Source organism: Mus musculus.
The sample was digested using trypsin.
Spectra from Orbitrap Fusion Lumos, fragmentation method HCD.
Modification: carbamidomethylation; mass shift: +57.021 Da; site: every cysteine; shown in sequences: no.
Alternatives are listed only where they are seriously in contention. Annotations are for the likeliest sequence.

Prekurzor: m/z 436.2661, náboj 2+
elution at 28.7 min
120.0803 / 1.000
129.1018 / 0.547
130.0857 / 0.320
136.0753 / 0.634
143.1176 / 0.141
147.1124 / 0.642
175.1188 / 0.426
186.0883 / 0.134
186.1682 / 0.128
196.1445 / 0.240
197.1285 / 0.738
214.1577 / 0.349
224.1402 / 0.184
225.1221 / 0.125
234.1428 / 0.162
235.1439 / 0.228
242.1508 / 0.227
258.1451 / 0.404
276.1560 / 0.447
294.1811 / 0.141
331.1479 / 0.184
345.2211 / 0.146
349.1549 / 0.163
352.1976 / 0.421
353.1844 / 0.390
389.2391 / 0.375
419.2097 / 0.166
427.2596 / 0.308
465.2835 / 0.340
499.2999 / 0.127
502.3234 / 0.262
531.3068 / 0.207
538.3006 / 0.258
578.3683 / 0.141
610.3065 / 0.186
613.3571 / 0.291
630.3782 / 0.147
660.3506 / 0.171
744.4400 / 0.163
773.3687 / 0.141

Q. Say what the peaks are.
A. {"129.1018": "y1-H2O", "130.0857": "y1-NH3", "147.1124": "y1", "214.1577": "a2", "224.1402": "b2-H2O", "225.1221": "b2-NH3", "242.1508": "b2", "258.1451": "y2-H2O", "276.1560": "y2", "352.1976": "b3-H2O", "353.1844": "b3-NH3", "389.2391": "y3", "427.2596": "precursor-H2O++", "465.2835": "b4-H2O", "502.3234": "y4", "578.3683": "b5-H2O", "613.3571": "y5-NH3", "630.3782": "y5"}

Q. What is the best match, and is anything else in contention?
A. QLQILEK
ID confidence: 0.99
Lower-ranked matches: none close

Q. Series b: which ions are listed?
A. b2.

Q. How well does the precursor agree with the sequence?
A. The m/z should be 436.2660 in theory, so the error is +0.2 ppm.

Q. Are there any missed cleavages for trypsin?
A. Zero missed sites.